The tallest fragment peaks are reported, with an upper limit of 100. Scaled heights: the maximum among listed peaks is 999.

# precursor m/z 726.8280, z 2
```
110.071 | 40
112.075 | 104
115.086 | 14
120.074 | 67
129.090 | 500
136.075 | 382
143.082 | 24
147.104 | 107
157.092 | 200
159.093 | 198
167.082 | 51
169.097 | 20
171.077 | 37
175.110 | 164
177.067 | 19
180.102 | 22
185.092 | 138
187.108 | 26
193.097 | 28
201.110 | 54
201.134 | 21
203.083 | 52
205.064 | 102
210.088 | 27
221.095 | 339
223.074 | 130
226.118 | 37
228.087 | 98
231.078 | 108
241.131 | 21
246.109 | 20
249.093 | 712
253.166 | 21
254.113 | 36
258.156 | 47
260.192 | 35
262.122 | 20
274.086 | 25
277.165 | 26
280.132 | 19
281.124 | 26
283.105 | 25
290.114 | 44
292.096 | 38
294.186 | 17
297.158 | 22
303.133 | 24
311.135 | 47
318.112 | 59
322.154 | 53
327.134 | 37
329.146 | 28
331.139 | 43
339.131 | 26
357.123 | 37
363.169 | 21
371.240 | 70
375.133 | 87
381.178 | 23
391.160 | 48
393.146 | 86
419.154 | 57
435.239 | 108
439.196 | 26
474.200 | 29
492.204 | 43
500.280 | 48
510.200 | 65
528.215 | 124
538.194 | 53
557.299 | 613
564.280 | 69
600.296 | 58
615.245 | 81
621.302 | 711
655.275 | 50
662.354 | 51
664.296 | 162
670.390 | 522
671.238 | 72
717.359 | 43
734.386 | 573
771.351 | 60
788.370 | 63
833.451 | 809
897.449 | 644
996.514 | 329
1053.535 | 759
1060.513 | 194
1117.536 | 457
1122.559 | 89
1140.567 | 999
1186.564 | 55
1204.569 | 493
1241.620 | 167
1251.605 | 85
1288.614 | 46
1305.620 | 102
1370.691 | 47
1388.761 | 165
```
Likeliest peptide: M[+15.9949]TSGYYLGEIM[+15.9949]R
Confidence: 99%
Monoisotopic mass: 1451.6425 Da; Share of listed intensity explained: 66%; Bonds covered: 10 of 11; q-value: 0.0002; Observed mass: 1451.641 Da
Matched peaks:
- immonium Y, 136.075
- b2-CH4SO, 185.092
- a2, 221.095
- b2-H2O, 231.078
- internal TSG, 246.109
- b2, 249.093
- y2-CH4SO, 258.156
- b3-H2O, 318.112
- y2, 322.154
- b4-CH4SO, 329.146
- y3-CH4SO, 371.240
- b4-H2O, 375.133
- b4, 393.146
- y3, 435.239
- y4-CH4SO, 500.280
- b5-H2O, 538.194
- y4, 564.280
- y5, 621.302
- b6-CH4SO, 655.275
- y6-CH4SO, 670.390
- y6-NH3, 717.359
- y6, 734.386
- y7-CH4SO, 833.451
- y7, 897.449
- y8-CH4SO, 996.514
- y9-CH4SO, 1053.535
- y8, 1060.513
- y9, 1117.536
- y10-CH4SO, 1140.567
- y10-H2O, 1186.564
- y10, 1204.569
- y11-CH4SO, 1241.620
- y11, 1305.620

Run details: Proteins were subjected to digestion with trypsin.